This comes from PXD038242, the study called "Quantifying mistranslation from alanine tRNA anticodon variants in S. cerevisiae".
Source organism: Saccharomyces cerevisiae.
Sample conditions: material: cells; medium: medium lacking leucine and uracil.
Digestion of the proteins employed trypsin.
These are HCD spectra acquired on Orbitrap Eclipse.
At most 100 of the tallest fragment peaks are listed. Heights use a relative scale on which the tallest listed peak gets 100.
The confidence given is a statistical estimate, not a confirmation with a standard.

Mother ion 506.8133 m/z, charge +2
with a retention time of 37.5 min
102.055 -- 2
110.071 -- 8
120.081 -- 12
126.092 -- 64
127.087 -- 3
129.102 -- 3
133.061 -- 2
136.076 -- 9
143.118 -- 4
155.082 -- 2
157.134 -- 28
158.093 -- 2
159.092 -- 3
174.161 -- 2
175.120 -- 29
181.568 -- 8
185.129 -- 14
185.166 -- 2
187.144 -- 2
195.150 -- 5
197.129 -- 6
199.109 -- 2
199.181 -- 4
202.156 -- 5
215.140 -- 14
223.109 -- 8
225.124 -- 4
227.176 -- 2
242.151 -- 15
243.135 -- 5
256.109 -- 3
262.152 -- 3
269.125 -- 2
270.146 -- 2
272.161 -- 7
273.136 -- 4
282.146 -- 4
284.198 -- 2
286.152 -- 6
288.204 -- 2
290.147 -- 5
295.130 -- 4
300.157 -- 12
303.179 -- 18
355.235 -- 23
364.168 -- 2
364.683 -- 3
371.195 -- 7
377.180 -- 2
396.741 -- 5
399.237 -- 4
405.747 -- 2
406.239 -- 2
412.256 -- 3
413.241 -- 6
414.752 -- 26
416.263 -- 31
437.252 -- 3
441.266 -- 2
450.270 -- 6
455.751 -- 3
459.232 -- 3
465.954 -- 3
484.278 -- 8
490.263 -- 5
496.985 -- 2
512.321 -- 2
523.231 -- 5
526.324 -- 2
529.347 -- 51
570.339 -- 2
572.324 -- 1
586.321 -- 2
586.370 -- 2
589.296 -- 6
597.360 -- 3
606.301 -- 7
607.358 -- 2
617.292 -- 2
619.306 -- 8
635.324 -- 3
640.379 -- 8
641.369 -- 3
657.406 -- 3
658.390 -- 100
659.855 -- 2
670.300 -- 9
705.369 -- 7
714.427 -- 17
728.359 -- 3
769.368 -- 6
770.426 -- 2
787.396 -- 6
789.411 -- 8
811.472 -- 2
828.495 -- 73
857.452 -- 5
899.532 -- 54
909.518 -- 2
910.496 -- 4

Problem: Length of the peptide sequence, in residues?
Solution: It contains 8 residues.

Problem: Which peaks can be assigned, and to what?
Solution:
| m/z | ion |
|---|---|
| 102.055 | Imm-E |
| 126.092 | Imm-K(ac)-NH3 |
| 143.118 | Imm-K(ac) |
| 157.134 | a(2) |
| 158.093 | y(1)-NH3 |
| 175.120 | y(1) |
| 185.129 | b(2) |
| 199.181 | int. LI-CO |
| 215.140 | int. EL-CO |
| 225.124 | int. EL-H2O |
| 227.176 | int. LI |
| 242.151 | int. AK[Acetyl] |
| 243.135 | int. EL |
| 272.161 | int. K[Acetyl]E-CO |
| 282.146 | int. K[Acetyl]E-H2O |
| 286.152 | y(2)-NH3 |
| 300.157 | int. K[Acetyl]E |
| 303.179 | y(2) |
| 355.235 | b(3) |
| 371.195 | int. AK[Acetyl]E |
| 399.237 | y(3)-NH3 |
| 405.747 | y(6)-H2O 2+ |
| 406.239 | y(6)-NH3 2+ |
| 413.241 | int. K[Acetyl]EL |
| 414.752 | y(6) 2+ |
| 416.263 | y(3) |
| 441.266 | y(7)-H2O 2+ |
| 450.270 | y(7) 2+ |
| 484.278 | b(4) |
| 512.321 | y(4)-NH3 |
| 526.324 | int. K[Acetyl]ELI |
| 529.347 | y(4) |
| 597.360 | b(5) |
| 640.379 | y(5)-H2O |
| 641.369 | y(5)-NH3 |
| 658.390 | y(5) |
| 811.472 | y(6)-NH3 |
| 828.495 | y(6) |
| 899.532 | y(7) |

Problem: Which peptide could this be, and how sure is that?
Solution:
1. LAK[Acetyl]ELIQR, probability 0.99

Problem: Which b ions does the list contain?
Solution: b2, b3, b4 and b5.